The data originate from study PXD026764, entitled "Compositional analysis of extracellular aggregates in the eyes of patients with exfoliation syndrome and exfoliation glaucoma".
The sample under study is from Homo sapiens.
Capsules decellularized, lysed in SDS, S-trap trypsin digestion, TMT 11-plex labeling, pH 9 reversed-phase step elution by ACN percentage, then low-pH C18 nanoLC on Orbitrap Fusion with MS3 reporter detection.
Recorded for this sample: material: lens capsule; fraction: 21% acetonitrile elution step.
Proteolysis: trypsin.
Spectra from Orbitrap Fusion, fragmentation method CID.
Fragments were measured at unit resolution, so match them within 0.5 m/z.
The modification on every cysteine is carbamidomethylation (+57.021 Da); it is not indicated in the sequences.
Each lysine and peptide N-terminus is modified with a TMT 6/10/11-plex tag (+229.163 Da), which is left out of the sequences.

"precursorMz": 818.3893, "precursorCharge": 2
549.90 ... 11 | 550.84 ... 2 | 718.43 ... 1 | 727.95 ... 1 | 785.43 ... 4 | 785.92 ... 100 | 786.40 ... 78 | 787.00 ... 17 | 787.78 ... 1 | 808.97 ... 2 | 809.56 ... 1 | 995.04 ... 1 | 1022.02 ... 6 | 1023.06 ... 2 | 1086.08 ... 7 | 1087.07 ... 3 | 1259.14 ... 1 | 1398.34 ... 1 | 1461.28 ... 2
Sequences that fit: {"M(+15.99)YTGLCN(+0.98)FVER": "60%"}
Assignments:
- 549.90: y4
- 550.84: y4+i
- 808.97: p-18^2
- 1086.08: b7
- 1087.07: b7+i
- 1461.28: b10